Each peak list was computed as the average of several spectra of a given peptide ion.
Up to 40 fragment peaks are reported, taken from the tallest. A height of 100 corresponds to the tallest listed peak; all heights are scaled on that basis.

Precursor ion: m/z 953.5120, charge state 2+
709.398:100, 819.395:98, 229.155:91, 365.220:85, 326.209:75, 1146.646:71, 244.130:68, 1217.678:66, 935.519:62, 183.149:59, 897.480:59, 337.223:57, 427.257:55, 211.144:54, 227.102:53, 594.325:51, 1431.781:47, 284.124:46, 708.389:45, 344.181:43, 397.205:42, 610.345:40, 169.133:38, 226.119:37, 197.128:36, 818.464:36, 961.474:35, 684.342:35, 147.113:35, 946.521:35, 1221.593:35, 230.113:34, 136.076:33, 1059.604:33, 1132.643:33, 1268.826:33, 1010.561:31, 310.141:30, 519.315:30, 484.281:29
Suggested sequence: FTPETLASLQAEVGTLTK
Conf.: 0.90
Share of listed intensity explained: 15%
Residues the ladder does not order: F1-L6, A11-V13, G14-T17
Fragment ions:
709.398:100 ?, 819.395:98 ?, 229.155:91 ?, 365.220:85 ?, 326.209:75 ?, 1146.646:71 y(11), 244.130:68 ?, 1217.678:66 y(12), 935.519:62 ?, 183.149:59 ?, 897.480:59 ?, 337.223:57 ?, 427.257:55 ?, 211.144:54 ?, 227.102:53 ?, 594.325:51 ?, 1431.781:47 ?, 284.124:46 ?, 708.389:45 ?, 344.181:43 ?, 397.205:42 ?, 610.345:40 ?, 169.133:38 ?, 226.119:37 ?, 197.128:36 ?, 818.464:36 y(8), 961.474:35 ?, 684.342:35 ?, 147.113:35 y(1), 946.521:35 y(9), 1221.593:35 ?, 230.113:34 ?, 136.076:33 ?, 1059.604:33 y(10), 1132.643:33 ?, 1268.826:33 ?, 1010.561:31 ?, 310.141:30 ?, 519.315:30 y(5), 484.281:29 ?

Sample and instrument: The sample was obtained from Escherichia coli. Fragmentation method: HCD.